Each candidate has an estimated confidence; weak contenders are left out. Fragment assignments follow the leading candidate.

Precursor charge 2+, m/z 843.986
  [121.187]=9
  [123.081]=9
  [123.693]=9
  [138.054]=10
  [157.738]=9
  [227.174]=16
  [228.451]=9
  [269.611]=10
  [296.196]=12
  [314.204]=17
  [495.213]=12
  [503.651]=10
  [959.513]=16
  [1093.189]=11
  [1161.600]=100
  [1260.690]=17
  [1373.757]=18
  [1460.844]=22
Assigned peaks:
- y9, 959.513
- y11 +TT, 1161.600
- y12 +V, 1260.690
- y13 +L, 1373.757
- b2 +IL, 227.174
- b3 +S, 314.204
- b3-H2O, 296.196
Leading candidate: ILSLVTTAVIEGLSDR
Confidence: 90%
Mods: none; Formula: C74H131N19O25; Monoisotopic mass: 1685.9564 Da; Intensity explained: 62%; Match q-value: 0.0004; From protein: Small ribosomal subunit protein uS2 (rpsB, A5FJG9); Residues: 214-229; Observed mass: 1685.957 Da; Order taken from the database: A8-R16

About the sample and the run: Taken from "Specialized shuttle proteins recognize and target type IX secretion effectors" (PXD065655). Species: Flavobacterium johnsoniae. Sample details: strain: CJ1827 (streptomycin-resistant derivative of ATCC 17061); material: cell lysate; medium: Casitone Yeast Extract (CYE); extract: anti-GFP co-immunoprecipitation after DSSO cross-linking. Enzyme: trypsin. Data were collected on Q Exactive Plus. Where isotope peaks gave a fragment's charge, it was converted to its singly charged m/z.